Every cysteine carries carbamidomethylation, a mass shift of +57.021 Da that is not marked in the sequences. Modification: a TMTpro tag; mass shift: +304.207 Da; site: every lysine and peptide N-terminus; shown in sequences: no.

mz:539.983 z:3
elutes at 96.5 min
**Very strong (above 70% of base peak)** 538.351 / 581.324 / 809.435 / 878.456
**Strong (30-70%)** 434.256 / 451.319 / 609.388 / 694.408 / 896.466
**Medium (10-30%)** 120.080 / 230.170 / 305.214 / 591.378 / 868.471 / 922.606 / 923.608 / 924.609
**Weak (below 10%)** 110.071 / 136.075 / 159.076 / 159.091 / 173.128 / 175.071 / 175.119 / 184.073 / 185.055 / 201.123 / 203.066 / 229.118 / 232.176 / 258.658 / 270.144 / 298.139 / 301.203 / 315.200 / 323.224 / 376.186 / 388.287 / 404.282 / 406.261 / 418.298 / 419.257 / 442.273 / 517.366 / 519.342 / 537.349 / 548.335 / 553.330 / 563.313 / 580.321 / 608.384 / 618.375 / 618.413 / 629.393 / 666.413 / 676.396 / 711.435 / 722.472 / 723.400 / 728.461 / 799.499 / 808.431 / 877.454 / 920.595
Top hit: EFLDSLASK
Est. probability: 99%
Calculated monoisotopic mass: 1616.9271 Da
Explained intensity: 79%
Bond coverage: 8 of 8
Protein match: Transcriptional regulator QRICH1 (Qrich1, Q3UA37)
Organism: Mus musculus
Precursor neutral mass: 1616.927 Da
Order not shown by the fragments: none
Assigned peaks: Imm-F at 120.080; int(AS) at 159.076; int(SL-CO) at 173.128; int(DS-CO) at 175.071; int(DS-H2O) at 185.055; int(SL) at 201.123; int(DS) at 203.066; int(LD) at 229.118; intact tag at 305.214; int(FLD) at 376.186; a1 at 406.261; b1 at 434.256; y1 at 451.319; y2 at 538.351; a2 at 553.330; b2-H2O at 563.313; b2 at 581.324; y3-H2O at 591.378; y3 at 609.388; a3 at 666.413; b3-H2O at 676.396; b3 at 694.408; y4 at 722.472; b4 at 809.435; a5 at 868.471; b5-H2O at 878.456; b5 at 896.466

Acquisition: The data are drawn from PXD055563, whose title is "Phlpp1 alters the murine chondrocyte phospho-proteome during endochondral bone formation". Source species: Mus musculus. Recorded for this sample: material: chondrocytes; extract: total protein (unenriched); fraction: 09. Digestion enzyme: trypsin. The instrument used was Orbitrap Fusion Lumos.